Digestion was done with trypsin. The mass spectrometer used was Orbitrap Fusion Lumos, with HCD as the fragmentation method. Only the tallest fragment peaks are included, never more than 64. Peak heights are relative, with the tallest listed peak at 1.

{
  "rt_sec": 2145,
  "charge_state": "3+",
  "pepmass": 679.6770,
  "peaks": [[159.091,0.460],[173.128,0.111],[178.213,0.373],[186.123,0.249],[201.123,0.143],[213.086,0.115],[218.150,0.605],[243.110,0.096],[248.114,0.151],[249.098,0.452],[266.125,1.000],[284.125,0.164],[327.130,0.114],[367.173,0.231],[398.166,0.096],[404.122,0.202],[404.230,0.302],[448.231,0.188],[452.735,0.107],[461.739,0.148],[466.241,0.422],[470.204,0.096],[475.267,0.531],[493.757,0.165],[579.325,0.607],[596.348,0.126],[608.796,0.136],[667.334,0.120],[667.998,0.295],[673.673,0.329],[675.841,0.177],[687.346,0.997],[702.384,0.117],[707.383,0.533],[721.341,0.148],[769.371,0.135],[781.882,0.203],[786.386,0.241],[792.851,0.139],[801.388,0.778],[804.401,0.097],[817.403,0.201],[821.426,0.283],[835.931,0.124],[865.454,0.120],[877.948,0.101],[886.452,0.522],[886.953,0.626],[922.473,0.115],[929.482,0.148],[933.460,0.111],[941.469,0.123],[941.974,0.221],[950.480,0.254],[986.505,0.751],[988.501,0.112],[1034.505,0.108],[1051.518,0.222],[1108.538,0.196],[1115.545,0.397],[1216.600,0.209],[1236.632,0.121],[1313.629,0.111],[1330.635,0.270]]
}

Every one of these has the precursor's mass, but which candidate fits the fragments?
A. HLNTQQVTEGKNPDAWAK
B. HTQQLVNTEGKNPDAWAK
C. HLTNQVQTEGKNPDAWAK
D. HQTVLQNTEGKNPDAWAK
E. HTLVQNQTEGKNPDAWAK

Option D. Counting the matched b and y ions gives 23 for A, 25 for B, 23 for C, 30 for D and 22 for E.

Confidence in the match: very strong, 99%
Peak identities: 218.150 is y2, 404.230 is y3, 475.267 is y4, 687.346 is y6, 801.388 is y7, 929.482 is y8, 986.505 is y9, 493.757 is y9++, 1115.545 is y10, 1216.600 is y11, 608.796 is y11++, 1330.635 is y12, 786.386 is y14++, 835.931 is y15++, 886.452 is y16++, 950.480 is y17++, 266.125 is b2, 367.173 is b3, 466.241 is b4, 579.325 is b5, 707.383 is b6, 821.426 is b7, 922.473 is b8, 461.739 is b8++, 1051.518 is b9, 1108.538 is b10, 1236.632 is b11, 675.841 is b12++, 781.882 is b14++, 817.403 is b15++, 201.123 is y2-NH3, 721.341 is y13-NH3++, 941.469 is y17-H2O++, 941.974 is y17-NH3++, 248.114 is b2-H2O, 249.098 is b2-NH3, 448.231 is b4-H2O, 804.401 is b7-NH3, 452.735 is b8-H2O++, 667.334 is b12-NH3++, 673.673 is p-H2O+++, 186.123 is int GK, 213.086 is int PD, 243.110 is int QN, 284.125 is int PDA, 327.130 is int NPD, 398.166 is int NPDA, 470.204 is int PDAW, 159.091 is immonium W, 886.953 is y16++ isotope